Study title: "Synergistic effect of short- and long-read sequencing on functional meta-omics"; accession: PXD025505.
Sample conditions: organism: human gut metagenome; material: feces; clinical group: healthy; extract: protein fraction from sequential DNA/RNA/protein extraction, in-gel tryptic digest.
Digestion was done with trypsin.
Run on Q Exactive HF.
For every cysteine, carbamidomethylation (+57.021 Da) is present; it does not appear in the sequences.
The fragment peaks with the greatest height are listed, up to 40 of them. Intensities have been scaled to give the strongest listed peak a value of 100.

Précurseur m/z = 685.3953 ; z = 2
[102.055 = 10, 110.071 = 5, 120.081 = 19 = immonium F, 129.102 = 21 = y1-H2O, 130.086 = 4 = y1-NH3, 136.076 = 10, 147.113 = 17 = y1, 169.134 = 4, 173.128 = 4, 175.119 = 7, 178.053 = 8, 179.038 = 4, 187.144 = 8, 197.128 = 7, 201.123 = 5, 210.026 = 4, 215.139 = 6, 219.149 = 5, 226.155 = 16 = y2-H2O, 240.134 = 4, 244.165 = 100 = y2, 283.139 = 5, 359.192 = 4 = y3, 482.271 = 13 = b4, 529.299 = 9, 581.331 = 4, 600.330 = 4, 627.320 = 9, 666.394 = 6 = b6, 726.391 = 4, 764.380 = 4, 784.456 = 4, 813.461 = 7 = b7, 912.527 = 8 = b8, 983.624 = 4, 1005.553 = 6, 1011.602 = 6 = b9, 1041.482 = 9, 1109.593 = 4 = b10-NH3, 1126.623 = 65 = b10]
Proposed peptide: RIPDAIFVVDPK, about even, 50% / RLPDAIFVVDPK, about even, 50%
Neutral mass: 1368.776 Da